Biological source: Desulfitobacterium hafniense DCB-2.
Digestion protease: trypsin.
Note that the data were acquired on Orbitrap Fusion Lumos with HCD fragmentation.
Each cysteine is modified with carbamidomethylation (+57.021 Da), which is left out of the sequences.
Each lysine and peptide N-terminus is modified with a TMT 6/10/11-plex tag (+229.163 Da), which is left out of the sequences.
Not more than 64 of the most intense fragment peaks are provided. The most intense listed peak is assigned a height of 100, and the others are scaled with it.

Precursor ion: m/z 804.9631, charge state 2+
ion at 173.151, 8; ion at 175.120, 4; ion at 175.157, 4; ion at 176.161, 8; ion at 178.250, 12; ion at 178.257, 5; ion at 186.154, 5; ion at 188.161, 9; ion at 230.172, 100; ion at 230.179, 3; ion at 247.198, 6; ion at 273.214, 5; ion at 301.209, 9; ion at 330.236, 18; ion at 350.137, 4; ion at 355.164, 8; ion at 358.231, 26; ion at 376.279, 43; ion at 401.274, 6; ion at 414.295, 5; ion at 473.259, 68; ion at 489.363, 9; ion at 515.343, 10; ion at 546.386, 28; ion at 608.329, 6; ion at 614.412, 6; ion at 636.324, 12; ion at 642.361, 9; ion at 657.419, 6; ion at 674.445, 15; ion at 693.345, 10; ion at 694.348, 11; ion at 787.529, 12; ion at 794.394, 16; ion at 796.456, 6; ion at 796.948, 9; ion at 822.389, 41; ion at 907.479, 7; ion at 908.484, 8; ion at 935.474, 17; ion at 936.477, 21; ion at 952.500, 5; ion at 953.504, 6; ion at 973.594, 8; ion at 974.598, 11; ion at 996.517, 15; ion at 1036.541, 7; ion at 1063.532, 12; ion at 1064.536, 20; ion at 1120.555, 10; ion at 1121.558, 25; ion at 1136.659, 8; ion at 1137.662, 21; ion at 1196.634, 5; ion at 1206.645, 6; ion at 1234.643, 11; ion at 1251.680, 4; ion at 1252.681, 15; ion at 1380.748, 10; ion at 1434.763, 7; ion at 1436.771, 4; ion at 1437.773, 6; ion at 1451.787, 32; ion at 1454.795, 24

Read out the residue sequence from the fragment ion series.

Precursor neutral mass is 1607.912 Da (m/z 804.9631, charge state 2+).

Start at 19.018 (water plus a proton) and follow the y series from the C-terminus:
y1 376.279: +357.261 = K(+229.16)
y2 489.363: +113.084 = L/I
y3 546.386: +57.023 = G
y4 674.445: +128.059 = Q
y5 787.529: +113.084 = L/I
y? 973.594: +186.065 = a gap that fits W, or A + D, or E + G (order open)
y? 1136.659: +163.065 = Y
y? 1251.680: +115.021 = D
Intact peptide (MH+) less the final y ion: 357.24 = Q with the terminal +229.16

Reading the b ions from the N-terminus, with a proton (1.007) as the start:
b1 358.231: +357.224 = Q with the terminal +229.16
b2 473.259: +115.028 = D
b3 636.324: +163.065 = Y
b4 693.345: +57.021 = G
b5 822.389: +129.044 = E
b6 935.474: +113.085 = L/I
b7 1063.532: +128.058 = Q
b8 1120.555: +57.023 = G
Step from the final b ion to the whole peptide (MH+ - H2O): 470.35 = a gap that fits K(+229.16) + L/I (order open)

Peptide: QDYGELQGLK | calculated mass: 1607.892 Da. The ladders do not distinguish L from I.

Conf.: high, 99%
Fragment annotation:
y1: 376.279
y2: 489.363
y3: 546.386
y4: 674.445
y5: 787.529
y7: 973.594
y8: 1136.659
y9: 1251.680
b1: 358.231
b2: 473.259
b3: 636.324
b4: 693.345
b5: 822.389
b6: 935.474
b7: 1063.532
b8: 1120.555
y4-NH3: 657.419
a1: 330.236
a3: 608.329
a5: 794.394
a6: 907.479
YGE internal: 350.137
cleaved tag: 230.172
a6 13C: 908.484